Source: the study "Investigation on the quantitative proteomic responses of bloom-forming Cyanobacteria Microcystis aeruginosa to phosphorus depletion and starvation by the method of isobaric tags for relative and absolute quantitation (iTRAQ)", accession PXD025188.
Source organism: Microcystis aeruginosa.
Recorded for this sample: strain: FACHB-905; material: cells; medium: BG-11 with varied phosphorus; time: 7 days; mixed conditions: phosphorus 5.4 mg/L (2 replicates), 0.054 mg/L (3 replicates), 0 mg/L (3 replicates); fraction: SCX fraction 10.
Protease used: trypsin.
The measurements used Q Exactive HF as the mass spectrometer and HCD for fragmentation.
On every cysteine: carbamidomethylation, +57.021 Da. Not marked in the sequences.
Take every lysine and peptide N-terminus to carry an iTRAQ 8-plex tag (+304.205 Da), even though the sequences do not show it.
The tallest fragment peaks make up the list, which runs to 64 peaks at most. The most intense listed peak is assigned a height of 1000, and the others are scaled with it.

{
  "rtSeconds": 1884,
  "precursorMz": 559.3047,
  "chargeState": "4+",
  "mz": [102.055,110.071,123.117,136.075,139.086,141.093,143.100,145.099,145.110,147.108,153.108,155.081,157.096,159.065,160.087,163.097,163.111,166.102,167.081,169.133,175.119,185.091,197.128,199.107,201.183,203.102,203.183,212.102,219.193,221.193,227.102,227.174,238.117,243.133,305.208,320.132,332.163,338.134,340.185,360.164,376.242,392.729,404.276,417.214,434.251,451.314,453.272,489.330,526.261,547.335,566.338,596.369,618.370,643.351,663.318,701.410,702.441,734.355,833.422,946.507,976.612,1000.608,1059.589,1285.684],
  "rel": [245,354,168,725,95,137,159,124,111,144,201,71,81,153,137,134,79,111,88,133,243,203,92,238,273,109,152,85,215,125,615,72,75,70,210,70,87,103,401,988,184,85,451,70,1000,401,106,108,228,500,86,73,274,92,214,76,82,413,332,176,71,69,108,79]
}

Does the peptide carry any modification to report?
No reportable modification.

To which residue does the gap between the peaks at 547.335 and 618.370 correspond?
The gap is 71.035, which matches alanine (A), residue mass 71.037.

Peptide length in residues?
17 residues in total.

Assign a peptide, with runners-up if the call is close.
EIATTEPELLVAHSYTR
Est. probability: 0.99
Other possibilities: nothing close

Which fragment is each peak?
434.251 b1, 136.075 immonium Y, 547.335 b2, 734.355 y6, 340.185 int(PEL), 110.071 immonium H, 833.422 y7, 618.370 b3, 102.055 immonium E, 175.119 y1, 526.261 y4, 663.318 y5, 946.507 y8, 1059.589 y9, 453.272 int(PELL), 643.351 y11^2, 332.163 y5^2, 1285.684 y11, 701.410 b4-H2O, 417.214 y7^2

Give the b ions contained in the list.
b1, b2 and b3.

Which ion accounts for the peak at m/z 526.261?
For m/z 526.261, the assignment is y4: the last 4 residues (SYTR), charge 1+.

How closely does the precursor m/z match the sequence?
Since the calculated m/z is 559.3047, the error works out to 0.0 ppm.

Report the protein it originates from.
heme oxygenase (biliverdin-producing) (ho1, B0JUC7), residues 111 to 127.